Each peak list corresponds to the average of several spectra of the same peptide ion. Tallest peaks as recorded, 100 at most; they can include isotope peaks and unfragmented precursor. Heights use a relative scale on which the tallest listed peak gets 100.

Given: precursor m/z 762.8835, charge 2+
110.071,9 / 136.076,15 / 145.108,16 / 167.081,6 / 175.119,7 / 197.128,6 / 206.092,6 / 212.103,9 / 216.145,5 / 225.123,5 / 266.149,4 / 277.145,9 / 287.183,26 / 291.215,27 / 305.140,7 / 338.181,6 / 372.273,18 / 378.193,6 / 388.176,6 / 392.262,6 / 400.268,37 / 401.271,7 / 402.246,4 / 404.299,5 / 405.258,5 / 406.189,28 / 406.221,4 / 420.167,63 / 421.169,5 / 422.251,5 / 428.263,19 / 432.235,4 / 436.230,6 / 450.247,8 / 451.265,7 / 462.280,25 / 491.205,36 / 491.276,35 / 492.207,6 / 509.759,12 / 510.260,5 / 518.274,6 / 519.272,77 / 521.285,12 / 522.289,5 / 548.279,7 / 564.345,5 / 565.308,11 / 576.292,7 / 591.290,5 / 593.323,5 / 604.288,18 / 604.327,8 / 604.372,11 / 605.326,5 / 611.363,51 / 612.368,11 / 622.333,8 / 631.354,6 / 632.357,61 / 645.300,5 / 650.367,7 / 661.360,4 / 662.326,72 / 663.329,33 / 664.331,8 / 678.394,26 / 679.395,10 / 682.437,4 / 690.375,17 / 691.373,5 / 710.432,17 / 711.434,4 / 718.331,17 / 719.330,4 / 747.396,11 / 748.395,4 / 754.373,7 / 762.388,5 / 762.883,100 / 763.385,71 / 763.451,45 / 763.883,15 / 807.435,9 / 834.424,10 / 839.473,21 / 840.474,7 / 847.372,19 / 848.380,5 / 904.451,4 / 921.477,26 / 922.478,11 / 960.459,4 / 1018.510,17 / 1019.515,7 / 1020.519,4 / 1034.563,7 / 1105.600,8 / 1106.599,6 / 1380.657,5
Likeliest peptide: (itraq4)-C(cam)DALNELNLYR, probability 99%
Modifications: an iTRAQ 4-plex tag on the N-terminus and carbamidomethylation on C1
Monoisotopic mass: 1523.7524 Da
Cleavages seen: 10 of 10
Residues whose order the peaks leave open: none
What each peak is: {"762.883": "precursor^2", "763.385": "precursor^2 M+1", "420.167": "b2", "491.205": "b3", "921.477": "y7", "678.394": "y5", "847.372": "b6", "604.288": "b4", "718.331": "b5", "145.108": "intact tag", "763.883": "precursor^2 M+2", "136.076": "Y immonium", "922.478": "y7 M+1", "565.308": "y4", "679.395": "y5 M+1", "277.145": "a1", "807.435": "y6", "1105.600": "y9", "451.265": "y3", "576.292": "a4", "305.140": "b1", "175.119": "y1", "754.373": "precursor-NH3^2", "548.279": "y4-NH3", "1034.563": "y8", "338.181": "y2", "1106.599": "y9 M+1", "492.207": "b3 M+1", "848.380": "b6 M+1", "421.169": "b2 M+1", "960.459": "b7", "904.451": "y7-NH3", "661.360": "y5-NH3", "719.330": "b5 M+1"}

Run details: Species: Plasmodium falciparum. The data were collected using HCD fragmentation.